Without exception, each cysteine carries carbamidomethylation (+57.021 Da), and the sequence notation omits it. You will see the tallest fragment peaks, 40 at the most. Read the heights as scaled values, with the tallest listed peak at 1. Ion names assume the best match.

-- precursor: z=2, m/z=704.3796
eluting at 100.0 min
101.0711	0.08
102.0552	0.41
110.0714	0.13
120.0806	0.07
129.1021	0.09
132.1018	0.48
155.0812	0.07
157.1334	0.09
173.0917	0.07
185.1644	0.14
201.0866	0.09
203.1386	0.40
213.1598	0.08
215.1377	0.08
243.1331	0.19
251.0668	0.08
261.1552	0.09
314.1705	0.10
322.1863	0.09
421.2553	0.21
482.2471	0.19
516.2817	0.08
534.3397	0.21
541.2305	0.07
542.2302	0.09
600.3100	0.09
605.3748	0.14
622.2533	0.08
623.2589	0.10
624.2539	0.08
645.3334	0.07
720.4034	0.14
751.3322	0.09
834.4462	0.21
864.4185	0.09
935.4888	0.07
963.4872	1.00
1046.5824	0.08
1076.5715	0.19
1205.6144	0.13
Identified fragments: Imm-E at 102.0552, Imm-H at 110.0714, y1 at 132.1018, int(EA-CO) at 173.0917, a2 at 185.1644, int(EA) at 201.0866, y2 at 203.1386, b2 at 213.1598, int(EL-CO) at 215.1377, int(EL) at 243.1331, y3-H2O at 314.1705, int(IAH) at 322.1863, b4 at 421.2553, b9++ at 482.2471, b5 at 534.3397, b6 at 605.3748, b7 at 720.4034, b8 at 834.4462, a9 at 935.4888, b9 at 963.4872, b10 at 1076.5715, b11 at 1205.6144
What it could be: {"VIAHLADNELEAL": "very strong"}
Modifications: none | Calculated monoisotopic mass: 1406.7405 Da | Error: +2.9 ppm | Share of listed intensity explained: 76% | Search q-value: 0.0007 | Organism: Chlorella vulgaris | Neutral mass: 1406.745 Da

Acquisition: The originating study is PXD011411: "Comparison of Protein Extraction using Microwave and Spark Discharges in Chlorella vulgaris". Material from Chlorella vulgaris was analysed. Conditions of this sample: material: whole cells; treatment: spark discharge; extract: pellet; time: directly processed. Proteins were subjected to digestion with trypsin. Acquisition details: instrument Q Exactive, fragmentation HCD.